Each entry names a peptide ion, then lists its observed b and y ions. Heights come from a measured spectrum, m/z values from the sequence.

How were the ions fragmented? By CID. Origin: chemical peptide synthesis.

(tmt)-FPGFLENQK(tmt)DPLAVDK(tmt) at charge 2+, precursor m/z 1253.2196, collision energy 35
376.276=15 (y1), 377.239=6 (b1), 474.291=1 (b2), 491.303=6 (y2), 590.371=5 (y3), 661.408=8 (y4), 678.381=3 (b4), 760.437=2 (b9++), 774.492=1 (y5), 791.465=4 (b5)
793.469=4 (y10++), 817.951=12 (b10++), 857.991=2 (y11++), 866.477=1 (b11++), 871.545=100 (y6), 914.533=2 (y12++), 920.508=8 (b6), 923.019=5 (b12++), 958.538=8 (b13++), 986.572=8 (y7)
988.067=4 (y13++), 1008.072=3 (b14++), 1016.578=1 (y14++), 1034.551=4 (b7), 1065.104=86 (y15++), 1162.609=5 (b8), 1343.830=4 (y8), 1471.888=1 (y9), 1519.867=7 (b9), 1585.931=6 (y10)
1634.894=88 (b10), 1714.974=2 (y11), 1828.058=2 (y12), 1845.031=3 (b12), 1916.068=3 (b13), 1975.126=1 (y13)

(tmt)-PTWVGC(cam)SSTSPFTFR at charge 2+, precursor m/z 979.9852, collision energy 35
322.187=2 (y2), 327.223=2 (b1), 423.235=3 (y3), 428.271=19 (b2), 471.738=1 (y8++), 515.254=2 (y9++), 570.303=11 (y4), 595.269=1 (y10++), 614.350=47 (b3), 623.780=3 (y11++)
667.356=27 (y5), 673.314=1 (y12++), 713.418=51 (b4), 754.388=17 (y6), 766.354=5 (y13++), 770.440=12 (b5), 816.877=2 (y14++), 855.436=15 (y7), 930.471=29 (b6), 942.468=16 (y8)
1017.503=11 (b7), 1029.500=23 (y9), 1104.535=10 (b8), 1189.531=15 (y10), 1205.582=14 (b9), 1246.552=100 (y11), 1292.614=31 (b10), 1345.620=38 (y12), 1389.667=1 (b11), 1531.700=18 (y13)
1536.735=5 (b12), 1632.748=8 (y14), 1637.783=4 (b13), 1784.852=8 (b14)

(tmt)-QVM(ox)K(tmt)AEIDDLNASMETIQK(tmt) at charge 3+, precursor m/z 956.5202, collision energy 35
358.229=7 (b1), 376.276=36 (y1), 457.297=7 (b2), 504.334=50 (y2), 516.817=7 (b5++), 581.339=21 (b6++), 604.333=7 (b3), 617.418=43 (y3), 625.834=14 (y9++), 637.881=14 (b7++)
695.394=100 (b8++), 718.466=50 (y4), 752.908=79 (b9++), 809.450=71 (b10++), 847.509=50 (y5), 853.945=7 (y13++), 866.471=86 (b11++), 901.990=71 (b12++), 918.467=14 (y14++), 945.506=43 (b13++)
978.549=43 (y6), 1011.026=14 (b14++), 1032.628=21 (b5), 1065.581=71 (y7), 1075.547=50 (b15++), 1126.071=29 (b16++), 1132.614=7 (y16++), 1136.618=36 (y8), 1182.613=29 (b17++), 1246.642=36 (b18++)
1250.661=36 (y9), 1255.666=7 (y18++), 1363.745=43 (y10), 1478.772=29 (y11), 1593.799=7 (y12)

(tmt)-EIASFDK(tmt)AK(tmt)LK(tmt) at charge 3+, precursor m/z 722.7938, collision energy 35
359.213=12 (b1), 376.276=8 (y1), 459.331=3 (y4++), 472.297=7 (b2), 489.360=6 (y2), 543.334=7 (b3), 625.363=4 (b7++), 630.366=3 (b4), 637.960=100 (y5++), 660.882=4 (b8++)
695.473=13 (y6++), 769.008=4 (y7++), 777.434=3 (b5), 812.524=9 (y8++), 839.511=16 (b9++), 846.618=4 (y3), 848.042=16 (y9++), 892.461=51 (b6), 896.053=10 (b10++), 904.584=34 (y10++)
917.655=5 (y4), 1249.719=1 (b7), 1320.756=1 (b8)

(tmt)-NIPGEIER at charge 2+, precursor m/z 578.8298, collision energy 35
175.119=17 (y1), 304.162=3 (y2), 344.213=55 (b1), 350.685=1 (y6++), 417.246=49 (y3), 457.297=85 (b2), 546.288=12 (y4), 554.350=4 (b3), 603.310=4 (y5), 611.371=7 (b4)
700.362=100 (y6), 740.414=74 (b5), 813.446=21 (y7), 853.498=30 (b6), 982.541=48 (b7)

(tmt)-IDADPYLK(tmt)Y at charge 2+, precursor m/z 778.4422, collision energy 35
343.254=4 (b1), 458.281=22 (b2), 529.318=4 (b3), 539.339=6 (y2), 644.345=100 (b4), 652.423=4 (y3), 687.905=28 (b8++), 815.486=1 (y4), 904.461=2 (b6), 912.539=90 (y5)
1017.545=3 (b7), 1027.566=3 (y6), 1098.603=11 (y7), 1213.630=5 (y8)

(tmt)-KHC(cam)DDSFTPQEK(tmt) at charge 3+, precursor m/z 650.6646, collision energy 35
248.166=5 (b2++), 317.192=1 (y3++), 328.181=3 (b3++), 358.265=1 (b1), 365.718=31 (y4++), 376.276=14 (y1), 385.694=7 (b4++), 416.242=10 (y5++), 443.208=13 (b5++), 486.724=10 (b6++)
489.777=2 (y6++), 495.324=15 (b2), 505.318=16 (y2), 533.293=2 (y7++), 560.258=31 (b7++), 610.782=94 (b8++), 633.377=34 (y3), 659.308=1 (b9++), 723.338=6 (b10++), 728.335=3 (y10++)
730.430=100 (y4), 770.382=2 (b4), 787.859=7 (b11++), 796.864=1 (y11++), 831.477=24 (y5), 885.409=5 (b5), 972.441=2 (b6), 978.546=5 (y6), 1065.578=3 (y7), 1119.509=4 (b7)
1180.605=1 (y8), 1220.557=8 (b8)

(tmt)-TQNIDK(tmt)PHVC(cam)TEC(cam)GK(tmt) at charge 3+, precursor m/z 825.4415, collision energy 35
376.276=67 (y1), 433.297=8 (y2), 579.848=25 (b6++), 593.328=17 (y3), 658.818=17 (y9++), 696.904=33 (b8++), 746.438=33 (b9++), 801.430=100 (b5), 837.447=25 (y10++), 876.977=8 (b11++)
894.961=33 (y11++), 983.449=50 (y6), 1008.524=8 (y13++), 1082.517=8 (y7), 1158.688=42 (b6), 1219.576=17 (y8), 1316.629=8 (y9)